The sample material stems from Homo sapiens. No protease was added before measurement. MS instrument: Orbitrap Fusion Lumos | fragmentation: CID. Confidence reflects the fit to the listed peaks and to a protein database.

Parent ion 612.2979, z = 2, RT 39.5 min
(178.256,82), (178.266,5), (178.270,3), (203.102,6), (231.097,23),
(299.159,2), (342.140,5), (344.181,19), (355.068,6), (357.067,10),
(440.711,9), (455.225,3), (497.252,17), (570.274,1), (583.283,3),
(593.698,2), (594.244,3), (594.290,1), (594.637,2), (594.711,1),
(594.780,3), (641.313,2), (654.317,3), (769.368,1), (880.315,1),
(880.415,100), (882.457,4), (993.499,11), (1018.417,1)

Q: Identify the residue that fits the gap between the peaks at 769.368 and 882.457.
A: The peaks are 113.089 apart, matching leucine or isoleucine (L/I) with residue mass 113.084.

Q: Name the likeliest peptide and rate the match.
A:
1. TEIPEAQIHEG | 99%

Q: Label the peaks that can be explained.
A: {"y(3)": 342.140, "y(4)": 455.225, "y(5)": 583.283, "y(6)": 654.317, "y(8)": 880.415, "y(8) 2+": 440.711, "y(9)": 993.499, "y(9) 2+": 497.252, "b(2)": 231.097, "b(3)": 344.181, "b(5)": 570.274, "b(6)": 641.313, "b(7)": 769.368, "b(8)": 882.457, "a(2)": 203.102}